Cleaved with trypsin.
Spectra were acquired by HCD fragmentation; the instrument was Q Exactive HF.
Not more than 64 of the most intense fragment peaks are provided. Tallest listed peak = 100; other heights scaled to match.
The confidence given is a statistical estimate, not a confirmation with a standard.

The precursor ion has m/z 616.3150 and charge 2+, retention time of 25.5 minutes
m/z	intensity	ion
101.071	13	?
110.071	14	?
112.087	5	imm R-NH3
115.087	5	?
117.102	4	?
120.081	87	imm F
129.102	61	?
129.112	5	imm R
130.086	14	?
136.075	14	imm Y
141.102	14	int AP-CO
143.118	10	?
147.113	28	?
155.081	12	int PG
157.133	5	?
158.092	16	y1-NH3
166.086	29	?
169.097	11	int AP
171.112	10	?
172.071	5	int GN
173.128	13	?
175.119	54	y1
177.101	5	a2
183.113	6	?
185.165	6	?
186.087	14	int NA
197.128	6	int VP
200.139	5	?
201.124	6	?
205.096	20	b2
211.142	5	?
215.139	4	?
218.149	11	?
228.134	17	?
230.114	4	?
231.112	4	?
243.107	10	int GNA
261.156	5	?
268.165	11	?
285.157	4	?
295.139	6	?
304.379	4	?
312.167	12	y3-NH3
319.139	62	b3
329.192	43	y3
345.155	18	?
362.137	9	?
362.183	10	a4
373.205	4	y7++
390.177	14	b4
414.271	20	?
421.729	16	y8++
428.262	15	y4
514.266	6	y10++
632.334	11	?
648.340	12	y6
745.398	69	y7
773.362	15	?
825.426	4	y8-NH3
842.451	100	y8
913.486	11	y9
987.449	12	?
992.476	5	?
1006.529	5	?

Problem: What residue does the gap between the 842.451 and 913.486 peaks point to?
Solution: Delta = 71.035; match: alanine (A) (residue mass 71.037).

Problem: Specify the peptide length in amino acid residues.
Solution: Its length is 12 residues.

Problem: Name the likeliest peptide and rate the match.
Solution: FGNAPPGYVPGR (high, 99%)